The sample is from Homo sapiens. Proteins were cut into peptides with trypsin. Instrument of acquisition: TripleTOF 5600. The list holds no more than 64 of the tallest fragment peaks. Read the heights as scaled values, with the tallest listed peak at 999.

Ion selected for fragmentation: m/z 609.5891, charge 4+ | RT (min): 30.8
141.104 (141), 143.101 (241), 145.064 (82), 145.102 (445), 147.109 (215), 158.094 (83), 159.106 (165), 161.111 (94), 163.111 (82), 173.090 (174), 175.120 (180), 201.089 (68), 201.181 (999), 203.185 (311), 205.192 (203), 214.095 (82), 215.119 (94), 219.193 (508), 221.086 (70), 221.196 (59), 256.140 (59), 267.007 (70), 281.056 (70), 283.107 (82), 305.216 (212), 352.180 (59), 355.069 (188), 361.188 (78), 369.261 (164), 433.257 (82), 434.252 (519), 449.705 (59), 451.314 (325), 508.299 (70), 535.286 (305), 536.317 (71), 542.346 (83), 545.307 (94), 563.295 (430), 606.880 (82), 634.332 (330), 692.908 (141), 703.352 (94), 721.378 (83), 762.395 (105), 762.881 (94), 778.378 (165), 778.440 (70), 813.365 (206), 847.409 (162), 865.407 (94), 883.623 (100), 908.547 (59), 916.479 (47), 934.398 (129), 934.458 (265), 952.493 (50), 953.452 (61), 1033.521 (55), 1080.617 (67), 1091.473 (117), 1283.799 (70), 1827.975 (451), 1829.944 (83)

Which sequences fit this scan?
(itraq8)-EEASGSSVTAEEAK(itraq8)K(itraq8)
Confidence: 99%

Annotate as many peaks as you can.
434.25 b(1)+ | 451.31 y(1)+ | 542.35 y(4)++ | 563.30 b(2)+ | 606.88 y(5)++ | 634.33 b(3)+ | 692.91 y(7)++ | 703.35 b(4)-H2O+ | 721.38 b(4)+ | 778.38 b(5)+ | 847.41 b(6)-H2O+ | 865.41 b(6)+ | 883.62 y(2)+ | 934.46 b(7)-H2O+ | 1033.52 b(8)-H2O+ | 1283.80 y(6)+

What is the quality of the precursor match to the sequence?
Calculated m/z: 609.5903; error: -1.9 ppm.

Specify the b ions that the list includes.
b1, b2, b3, b4, b5 and b6.